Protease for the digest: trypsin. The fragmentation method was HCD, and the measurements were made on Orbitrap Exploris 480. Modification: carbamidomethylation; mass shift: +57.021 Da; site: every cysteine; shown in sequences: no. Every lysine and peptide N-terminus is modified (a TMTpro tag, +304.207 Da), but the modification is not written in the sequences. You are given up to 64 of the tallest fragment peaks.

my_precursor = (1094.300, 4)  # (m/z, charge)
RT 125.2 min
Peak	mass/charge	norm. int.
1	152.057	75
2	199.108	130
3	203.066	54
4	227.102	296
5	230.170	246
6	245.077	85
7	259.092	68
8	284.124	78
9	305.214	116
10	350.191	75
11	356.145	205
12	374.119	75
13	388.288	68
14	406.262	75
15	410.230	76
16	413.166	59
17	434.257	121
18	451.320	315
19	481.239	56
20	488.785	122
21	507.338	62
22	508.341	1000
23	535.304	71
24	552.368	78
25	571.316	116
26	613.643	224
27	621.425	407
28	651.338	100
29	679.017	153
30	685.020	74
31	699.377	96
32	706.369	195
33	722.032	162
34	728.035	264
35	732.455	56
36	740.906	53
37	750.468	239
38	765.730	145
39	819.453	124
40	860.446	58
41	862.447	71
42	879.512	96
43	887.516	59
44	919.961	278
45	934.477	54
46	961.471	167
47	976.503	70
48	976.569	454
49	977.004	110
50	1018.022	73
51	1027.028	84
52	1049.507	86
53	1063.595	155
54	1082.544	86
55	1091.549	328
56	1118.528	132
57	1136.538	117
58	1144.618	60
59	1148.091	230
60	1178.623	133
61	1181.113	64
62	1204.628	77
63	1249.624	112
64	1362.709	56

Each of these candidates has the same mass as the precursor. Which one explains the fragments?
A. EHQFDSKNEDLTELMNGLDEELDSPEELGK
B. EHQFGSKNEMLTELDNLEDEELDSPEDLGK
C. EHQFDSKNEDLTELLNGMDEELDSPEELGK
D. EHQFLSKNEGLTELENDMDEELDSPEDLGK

Choice C, EHQFDSKNEDLTELLNGMDEELDSPEELGK.

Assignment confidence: 99%
Peak assignments:
451.320,y1
508.341,y2
621.425,y3
750.468,y4
879.512,y5
976.569,y6
488.785,y6^2
1063.595,y7
1178.623,y8
434.257,b1
571.316,b2
699.377,b3
350.191,b3^2
961.471,b5
481.239,b5^2
740.906,b7^2
862.447,b9^2
919.961,b10^2
613.643,b10^3
976.503,b11^2
651.338,b11^3
1027.028,b12^2
685.020,b12^3
1091.549,b13^2
728.035,b13^3
1148.091,b14^2
765.730,b14^3
1204.628,b15^2
860.446,b17^3
732.455,y4-18
1018.022,b12-18^2
1082.544,b13-18^2
406.262,a1
199.108,int(PE-28)
203.066,int(DS)
227.102,int(PE)
245.077,int(ED)
259.092,int(EE)
356.145,int(PEE)
374.119,int(DEE)
305.214,tag ion
977.004,b11^2 iso1